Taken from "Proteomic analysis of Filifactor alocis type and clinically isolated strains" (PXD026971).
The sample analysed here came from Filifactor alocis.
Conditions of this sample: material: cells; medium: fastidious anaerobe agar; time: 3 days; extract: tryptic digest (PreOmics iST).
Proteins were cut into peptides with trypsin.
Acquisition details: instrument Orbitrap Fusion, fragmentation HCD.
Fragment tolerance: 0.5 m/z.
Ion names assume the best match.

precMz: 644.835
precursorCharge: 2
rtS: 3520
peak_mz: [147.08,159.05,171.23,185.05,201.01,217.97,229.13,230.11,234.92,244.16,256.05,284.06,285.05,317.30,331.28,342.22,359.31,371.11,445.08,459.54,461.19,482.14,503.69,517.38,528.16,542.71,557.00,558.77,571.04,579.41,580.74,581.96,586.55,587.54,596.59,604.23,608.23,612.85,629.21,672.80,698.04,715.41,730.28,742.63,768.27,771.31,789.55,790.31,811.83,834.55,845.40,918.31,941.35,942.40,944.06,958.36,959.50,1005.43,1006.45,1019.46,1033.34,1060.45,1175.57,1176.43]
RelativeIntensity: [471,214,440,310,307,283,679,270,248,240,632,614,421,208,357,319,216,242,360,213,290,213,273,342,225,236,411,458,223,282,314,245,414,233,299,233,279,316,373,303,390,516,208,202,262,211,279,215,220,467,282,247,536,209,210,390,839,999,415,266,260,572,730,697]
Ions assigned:
147.08 → y1
201.01 → a2
229.13 → b2
331.28 → y3
445.08 → b4
579.41 → y11-H2O++
586.55 → y6
715.41 → y7
958.36 → b9
959.50 → y9
1060.45 → y10
1175.57 → y11
Peptide call: IDTDEEAIAIAK [0.99]
Calculated monoisotopic mass: 1287.6558 Da
Bond coverage: 8 of 11
From protein: Lysine--tRNA ligase (lysS, D6GRE2)
Protein's organism: Filifactor alocis
Stretches of unproven order: A7-A9, I10-A11